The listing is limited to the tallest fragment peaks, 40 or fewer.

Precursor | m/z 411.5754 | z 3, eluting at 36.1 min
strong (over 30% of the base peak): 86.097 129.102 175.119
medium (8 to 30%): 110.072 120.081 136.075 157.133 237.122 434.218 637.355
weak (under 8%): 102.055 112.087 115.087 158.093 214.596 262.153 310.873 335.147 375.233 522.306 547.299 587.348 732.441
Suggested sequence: TKDRPLFLSR
How sure: near certain
Modifications: none
Elemental formula: C55H93N17O15
Precursor error: +0.5 ppm
Explained intensity: 50%
Bonds covered: 5 of 9
Neutral mass: 1231.704 Da
Order taken from the database: T1-R4, P5-L6
Peak assignments: 175.119: y1, 262.153: y2, 375.233: y3, 522.306: y4, 732.441: y6, 158.093: y1-NH3, 86.097: imm(L/I), 112.087: imm(R-NH3), 120.081: imm(F)

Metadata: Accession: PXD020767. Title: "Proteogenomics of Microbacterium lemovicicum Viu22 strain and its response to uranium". Material from Microbacterium sp. LEw-1055 was analysed. Sample details: strain: Viu22. The proteins had been digested by trypsin. Instrument used: Q Exactive HF.